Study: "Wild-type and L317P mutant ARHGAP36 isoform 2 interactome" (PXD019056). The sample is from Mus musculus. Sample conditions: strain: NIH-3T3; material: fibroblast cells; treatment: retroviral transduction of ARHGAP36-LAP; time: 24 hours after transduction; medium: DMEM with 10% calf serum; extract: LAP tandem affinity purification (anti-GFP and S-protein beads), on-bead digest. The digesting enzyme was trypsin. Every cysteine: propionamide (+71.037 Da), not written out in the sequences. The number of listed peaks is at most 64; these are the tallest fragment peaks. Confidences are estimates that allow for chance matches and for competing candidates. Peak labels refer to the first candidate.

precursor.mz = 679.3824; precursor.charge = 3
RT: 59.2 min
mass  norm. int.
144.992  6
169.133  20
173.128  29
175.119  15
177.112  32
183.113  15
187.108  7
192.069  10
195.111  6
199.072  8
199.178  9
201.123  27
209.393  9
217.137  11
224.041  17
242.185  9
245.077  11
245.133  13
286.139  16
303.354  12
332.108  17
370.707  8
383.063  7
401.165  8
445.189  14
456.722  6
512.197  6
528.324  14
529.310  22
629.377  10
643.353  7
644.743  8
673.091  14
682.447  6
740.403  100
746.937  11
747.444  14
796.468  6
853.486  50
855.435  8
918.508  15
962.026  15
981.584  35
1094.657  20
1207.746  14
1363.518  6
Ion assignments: y(1) = 175.119; y(5) = 529.310; y(6) = 643.353; y(7) = 740.403; y(7)(2+) = 370.707; y(8) = 853.486; y(9) = 981.584; y(10) = 1094.657; y(11) = 1207.746; y(14)(2+) = 746.937; y(15)(2+) = 796.468; y(17)(2+) = 918.508; y(18)(2+) = 962.026; b(2) = 201.123; b(4) = 445.189; b(2)-18 = 183.113; a(2) = 173.128; internal LK = 242.185; internal ED = 245.077; internal DVA = 286.139; internal SED = 332.108; internal DVAD = 401.165; y(14)(2+) isotope = 747.444
Leading candidate: LSEDVADVLLKLPNPSAVR, firm
Mods: none; Chemical formula: C90H154N24O29; Monoisotopic mass: 2035.1314 Da; Intensity explained: 66%; Bond coverage: 12 of 18; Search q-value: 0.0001; Protein: Protocadherin 18 (Pcdh18, Q8VHR0); Protein positions: 47-65; Protein's organism: Mus musculus; Neutral mass: 2035.125 Da; Residues the ladder does not order: E3-D4, A6-V8, P15-V18